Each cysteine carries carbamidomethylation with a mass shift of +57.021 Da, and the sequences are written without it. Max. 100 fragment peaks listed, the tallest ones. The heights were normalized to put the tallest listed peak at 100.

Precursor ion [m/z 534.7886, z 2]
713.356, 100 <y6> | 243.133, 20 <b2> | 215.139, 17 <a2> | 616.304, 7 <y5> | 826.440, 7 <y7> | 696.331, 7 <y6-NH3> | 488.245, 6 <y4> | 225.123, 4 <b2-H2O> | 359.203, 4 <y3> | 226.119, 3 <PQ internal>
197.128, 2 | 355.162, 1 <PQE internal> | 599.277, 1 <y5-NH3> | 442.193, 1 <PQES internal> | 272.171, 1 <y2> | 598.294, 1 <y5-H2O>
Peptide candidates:
1. ELIPQESPR, 99%
Elemental formula: C46H77N13O16; Calculated mass: 1067.5611 Da; Precursor error: +1.4 ppm; Backbone bonds with an ion: 6 of 8

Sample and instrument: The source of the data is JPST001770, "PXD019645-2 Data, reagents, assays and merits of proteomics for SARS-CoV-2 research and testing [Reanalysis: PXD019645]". Protease: trypsin. Spectra were acquired on Orbitrap Fusion Lumos.